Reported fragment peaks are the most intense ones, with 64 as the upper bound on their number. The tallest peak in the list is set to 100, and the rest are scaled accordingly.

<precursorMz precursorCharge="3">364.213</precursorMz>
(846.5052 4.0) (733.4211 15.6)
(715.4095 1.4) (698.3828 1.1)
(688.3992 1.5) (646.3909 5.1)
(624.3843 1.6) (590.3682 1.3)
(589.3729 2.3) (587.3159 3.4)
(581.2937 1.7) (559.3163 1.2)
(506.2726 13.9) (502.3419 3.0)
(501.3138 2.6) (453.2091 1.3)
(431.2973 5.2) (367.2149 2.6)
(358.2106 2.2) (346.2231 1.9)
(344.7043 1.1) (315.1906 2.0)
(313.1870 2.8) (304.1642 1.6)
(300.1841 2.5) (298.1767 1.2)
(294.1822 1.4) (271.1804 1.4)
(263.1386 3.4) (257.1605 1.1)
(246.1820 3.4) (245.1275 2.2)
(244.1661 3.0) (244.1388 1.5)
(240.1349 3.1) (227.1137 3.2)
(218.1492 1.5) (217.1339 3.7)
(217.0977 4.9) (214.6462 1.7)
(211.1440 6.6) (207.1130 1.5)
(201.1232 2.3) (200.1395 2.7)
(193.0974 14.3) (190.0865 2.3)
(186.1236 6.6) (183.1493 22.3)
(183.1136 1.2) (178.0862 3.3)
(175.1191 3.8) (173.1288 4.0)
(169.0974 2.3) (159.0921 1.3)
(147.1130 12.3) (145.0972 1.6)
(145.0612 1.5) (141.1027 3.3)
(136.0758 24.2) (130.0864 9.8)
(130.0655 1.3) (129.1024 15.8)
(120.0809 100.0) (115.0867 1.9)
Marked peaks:
120.08: Imm-F
183.15: internal PL-CO
129.10: y1-H2O
733.42: y7
147.11: y1
130.09: y1-NH3
211.14: internal PL
431.30: y3
646.39: y6
846.51: y8
173.13: internal LS-CO
217.13: a2
246.18: y2
502.34: y4
367.21: y7++
589.37: y5
201.12: internal LS
358.21: b3
245.13: b2
315.19: y9+++
145.06: internal SG
715.41: y7-H2O
298.18: internal PLS
183.11: internal LS-H2O
257.16: internal AK[+57.0215]
Rank 1: FPLSGSAK[+57.0215]VK (probable, 90%)
Chemical formula: C50H83N13O14; Bond coverage: 9 of 9; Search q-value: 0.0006

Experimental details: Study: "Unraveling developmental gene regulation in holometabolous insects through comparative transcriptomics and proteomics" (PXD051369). Sample: Bombyx mori. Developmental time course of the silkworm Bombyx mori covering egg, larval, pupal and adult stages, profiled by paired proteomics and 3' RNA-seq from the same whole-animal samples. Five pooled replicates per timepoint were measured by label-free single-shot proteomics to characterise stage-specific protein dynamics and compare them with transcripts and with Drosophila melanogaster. Sample conditions: material: whole animal; time: egg, freshly laid (white); stage: egg. Digestion was done with trypsin. Acquired on Orbitrap Exploris 480 with HCD.